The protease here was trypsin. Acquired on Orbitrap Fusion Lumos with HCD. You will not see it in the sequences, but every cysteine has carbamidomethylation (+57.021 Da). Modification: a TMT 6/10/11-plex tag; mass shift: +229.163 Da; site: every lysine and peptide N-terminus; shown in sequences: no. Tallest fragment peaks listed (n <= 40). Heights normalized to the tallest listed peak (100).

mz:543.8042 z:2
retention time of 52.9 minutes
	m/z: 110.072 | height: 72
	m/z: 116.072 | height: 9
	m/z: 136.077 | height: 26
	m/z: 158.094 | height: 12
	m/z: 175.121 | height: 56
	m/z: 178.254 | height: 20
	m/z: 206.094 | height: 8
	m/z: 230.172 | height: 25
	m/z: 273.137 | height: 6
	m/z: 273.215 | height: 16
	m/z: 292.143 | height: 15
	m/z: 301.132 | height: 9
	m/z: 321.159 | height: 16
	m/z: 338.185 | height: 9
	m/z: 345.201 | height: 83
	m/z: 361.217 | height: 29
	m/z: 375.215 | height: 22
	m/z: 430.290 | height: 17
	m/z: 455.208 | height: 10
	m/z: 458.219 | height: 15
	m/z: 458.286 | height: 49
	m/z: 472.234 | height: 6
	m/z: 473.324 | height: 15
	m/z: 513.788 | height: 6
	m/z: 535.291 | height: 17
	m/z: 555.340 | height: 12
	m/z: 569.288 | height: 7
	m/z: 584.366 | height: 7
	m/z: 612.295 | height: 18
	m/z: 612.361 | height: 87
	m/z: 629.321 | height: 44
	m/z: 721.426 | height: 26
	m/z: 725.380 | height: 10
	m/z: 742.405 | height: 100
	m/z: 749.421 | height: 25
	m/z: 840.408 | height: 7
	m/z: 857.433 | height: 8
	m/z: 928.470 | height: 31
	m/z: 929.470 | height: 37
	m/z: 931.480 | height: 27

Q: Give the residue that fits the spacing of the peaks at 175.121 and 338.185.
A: Subtraction gives 163.064, which matches the residue mass of tyrosine (Y) (163.063).

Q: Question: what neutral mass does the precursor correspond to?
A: 1085.594 Da, from (m/z − 1.00728) × 2.

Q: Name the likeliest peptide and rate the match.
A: DLPGHYR, probability 99%

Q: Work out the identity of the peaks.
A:
- imm. H, 110.072
- imm. Y, 136.077
- y1-NH3+, 158.094
- y1+, 175.121
- cleaved tag, 230.172
- int(HY-CO), 273.137
- int(PGH), 292.143
- int(HY), 301.132
- y2-NH3+, 321.159
- y2+, 338.185
- b1+, 345.201
- b5++, 375.215
- a2+, 430.290
- int(PGHY), 455.208
- y3-NH3+, 458.219
- b2+, 458.286
- prec-NH3++, 535.291
- b3+, 555.340
- a4+, 584.366
- y5-NH3+, 612.295
- b4+, 612.361
- y5+, 629.321
- a5+, 721.426
- y6-NH3+, 725.380
- y6+, 742.405
- b5+, 749.421

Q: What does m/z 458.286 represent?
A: The ion b2+ accounts for m/z 458.286: the first 2 residues (DL), charge 1+.

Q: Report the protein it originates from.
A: GHMP kinase (Dhaf_1308, B8G246), residues 191 to 197.

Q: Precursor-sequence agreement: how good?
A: Against the calculated m/z of 543.7983, the error is +10.8 ppm.

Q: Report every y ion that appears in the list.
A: y1, y2, y5 and y6.